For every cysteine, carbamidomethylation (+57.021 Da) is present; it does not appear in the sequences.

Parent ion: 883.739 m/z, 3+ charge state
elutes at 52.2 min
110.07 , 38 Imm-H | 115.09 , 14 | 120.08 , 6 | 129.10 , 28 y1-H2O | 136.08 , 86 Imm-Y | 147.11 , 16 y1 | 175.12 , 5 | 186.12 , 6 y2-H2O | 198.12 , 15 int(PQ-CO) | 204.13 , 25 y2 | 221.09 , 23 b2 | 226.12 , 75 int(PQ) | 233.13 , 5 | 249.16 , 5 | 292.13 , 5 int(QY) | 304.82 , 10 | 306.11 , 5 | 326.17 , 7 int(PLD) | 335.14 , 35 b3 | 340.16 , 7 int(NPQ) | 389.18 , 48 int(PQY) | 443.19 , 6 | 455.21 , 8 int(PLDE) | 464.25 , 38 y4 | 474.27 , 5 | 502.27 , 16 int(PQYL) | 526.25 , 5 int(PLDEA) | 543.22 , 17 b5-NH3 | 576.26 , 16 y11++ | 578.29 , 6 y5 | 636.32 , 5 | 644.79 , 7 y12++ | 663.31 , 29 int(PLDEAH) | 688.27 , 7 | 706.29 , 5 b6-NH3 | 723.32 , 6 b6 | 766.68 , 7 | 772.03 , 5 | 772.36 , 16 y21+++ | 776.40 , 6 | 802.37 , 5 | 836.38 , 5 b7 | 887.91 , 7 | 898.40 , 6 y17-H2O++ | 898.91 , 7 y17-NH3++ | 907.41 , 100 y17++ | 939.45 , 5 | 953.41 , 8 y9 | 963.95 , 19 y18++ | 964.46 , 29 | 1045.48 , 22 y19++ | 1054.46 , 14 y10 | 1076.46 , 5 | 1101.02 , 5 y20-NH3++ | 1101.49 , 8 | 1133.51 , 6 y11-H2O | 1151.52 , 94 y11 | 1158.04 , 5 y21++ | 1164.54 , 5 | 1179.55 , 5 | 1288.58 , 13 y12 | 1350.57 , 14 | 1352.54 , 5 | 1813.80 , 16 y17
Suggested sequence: YGNPQYLPLDEAHPTGGCTNPYGK - 99%
Modifications: only the fixed ones
Chemical formula: C117H169N31O38S
Theoretical neutral mass: 2648.1966 Da
Share of listed intensity explained: 83%
Backbone bonds with an ion: 13 of 23
Protein match: UDP-glucose 4-epimerase (GALE, Q14376)
Organism: Homo sapiens
Order taken from the database: Y1-G2, P4-Q5, P8-A12, G16-T19, P21-Y22

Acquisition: Species: Homo sapiens. Method used for fragmentation: HCD.